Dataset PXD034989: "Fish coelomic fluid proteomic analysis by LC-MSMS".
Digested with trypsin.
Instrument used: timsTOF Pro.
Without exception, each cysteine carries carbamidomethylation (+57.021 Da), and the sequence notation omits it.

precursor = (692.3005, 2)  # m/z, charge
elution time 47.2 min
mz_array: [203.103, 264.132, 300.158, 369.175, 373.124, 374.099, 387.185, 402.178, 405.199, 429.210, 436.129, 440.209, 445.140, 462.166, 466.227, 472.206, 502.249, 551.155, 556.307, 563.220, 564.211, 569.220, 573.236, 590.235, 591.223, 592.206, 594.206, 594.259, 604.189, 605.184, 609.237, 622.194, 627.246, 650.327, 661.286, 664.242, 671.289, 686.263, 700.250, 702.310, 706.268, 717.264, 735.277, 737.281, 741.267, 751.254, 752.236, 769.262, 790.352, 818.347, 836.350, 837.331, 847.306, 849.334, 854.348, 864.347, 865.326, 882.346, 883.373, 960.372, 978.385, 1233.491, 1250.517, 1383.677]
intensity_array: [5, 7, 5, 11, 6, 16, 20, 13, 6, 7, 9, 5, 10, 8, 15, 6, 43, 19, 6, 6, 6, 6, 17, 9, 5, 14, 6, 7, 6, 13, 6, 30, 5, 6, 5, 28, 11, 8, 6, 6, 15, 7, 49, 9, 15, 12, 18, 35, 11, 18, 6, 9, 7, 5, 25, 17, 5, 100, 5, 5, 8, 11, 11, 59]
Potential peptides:
#1 ICQM[Oxidation]DAFPTTSP 99%
Modified residues: oxidation on M4
Molecular formula: C58H90N14O21S2
Precursor error: +1.3 ppm
Share of listed intensity explained: 41%
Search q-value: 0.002
Protein match: C-type lectin domain-containing protein (GSONMT00023806001, A0A060ZZN3)
Residues: 111-122
Order taken from the database: I1-Q3, M4-D5, S11-P12
Identified fragments: y2 203.103 | y4-H2O 387.185 | b3 402.178 | y4 405.199 | int. CQM[Oxidation] 436.129 | int. QM[Oxidation]DA 462.166 | y5 502.249 | int. CQM[Oxidation]D 551.155 | b5 664.242 | b6-H2O 717.264 | b6 735.277 | b7-CH4SO 818.347 | a7 854.348 | b7-NH3 865.326 | b7 882.346 | b11-H2O 1250.517